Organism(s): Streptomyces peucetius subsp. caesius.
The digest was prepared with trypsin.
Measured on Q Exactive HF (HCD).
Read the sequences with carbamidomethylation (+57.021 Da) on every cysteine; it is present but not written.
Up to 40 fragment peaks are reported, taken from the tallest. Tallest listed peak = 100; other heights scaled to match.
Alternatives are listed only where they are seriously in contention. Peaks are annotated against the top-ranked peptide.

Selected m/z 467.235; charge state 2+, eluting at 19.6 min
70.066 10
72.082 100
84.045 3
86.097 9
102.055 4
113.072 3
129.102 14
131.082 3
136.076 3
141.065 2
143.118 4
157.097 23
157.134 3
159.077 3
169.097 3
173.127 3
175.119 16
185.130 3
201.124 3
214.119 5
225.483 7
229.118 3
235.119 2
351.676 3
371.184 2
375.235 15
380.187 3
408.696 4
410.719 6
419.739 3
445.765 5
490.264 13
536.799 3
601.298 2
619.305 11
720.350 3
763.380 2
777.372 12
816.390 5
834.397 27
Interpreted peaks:
ion	m/z
y1	175.119
y3	375.235
y4	490.264
y5	619.305
y6	720.350
y7	777.372
y8	834.397
b2	157.097
b3	214.119
y5-H2O	601.298
y6-H2O^2	351.676
y7-H2O^2	380.187
y8-H2O	816.390
y8-H2O^2	408.696
a2	129.102
int GT-CO	131.082
int GT-H2O	141.065
int GT	159.077
int SI-CO	173.127
int SI	201.124
imm V	72.082
imm E-H2O	84.045
imm L/I	86.097
imm E	102.055
Best hit: VGGTEDSIR
Estimated probability: 99%
Close rivals: n/a
Molecular formula: C37H64N12O16; Theoretical neutral mass: 932.4563 Da; Neutral mass: 932.455 Da